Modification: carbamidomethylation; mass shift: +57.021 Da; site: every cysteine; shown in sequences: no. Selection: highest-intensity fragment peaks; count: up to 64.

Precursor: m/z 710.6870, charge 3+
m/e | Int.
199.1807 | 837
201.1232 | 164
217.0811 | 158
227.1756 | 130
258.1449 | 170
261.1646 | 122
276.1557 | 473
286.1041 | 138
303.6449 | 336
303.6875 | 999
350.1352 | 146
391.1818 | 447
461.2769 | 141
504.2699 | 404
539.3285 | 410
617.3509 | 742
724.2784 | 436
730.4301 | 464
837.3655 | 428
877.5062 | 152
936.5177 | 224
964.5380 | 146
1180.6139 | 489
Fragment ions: 276.16 = y2 +EK; 391.18 = y3 +D; 504.27 = y4 +I; 617.35 = y5 +L; 730.43 = y6 +I; 877.51 = y7 +F; 964.54 = y8 +S; 1180.61 = y10 +TD; 724.28 = b6; 837.37 = b7 +L; 258.14 = y2-H2O; 286.10 = b3-H2O; 199.18 = int. LL-CO; 217.08 = int. TD; 227.18 = int. LL; 350.14 = int. DSF; 461.28 = int. SFIL
Peptide call: TSDYEQLLTDSFILIDEK
Posterior probability: 99%
Lower-ranked matches: none in contention
Elemental formula: C95H148N20O35; Precursor error: -1.1 ppm; Bond coverage: 10 of 17; Taxon: Streptococcus mutans; Precursor neutral mass: 2129.039 Da

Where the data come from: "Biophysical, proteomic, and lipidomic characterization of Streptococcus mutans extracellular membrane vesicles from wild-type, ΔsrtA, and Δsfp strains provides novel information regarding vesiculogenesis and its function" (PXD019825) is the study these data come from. The sample was sourced from Streptococcus mutans serotype C. Conditions of this sample: material: cytoplasmic membrane; medium: Terleckyj defined medium; genotype: wild type. Proteins were cut into peptides with trypsin. Data acquired on Q Exactive HF.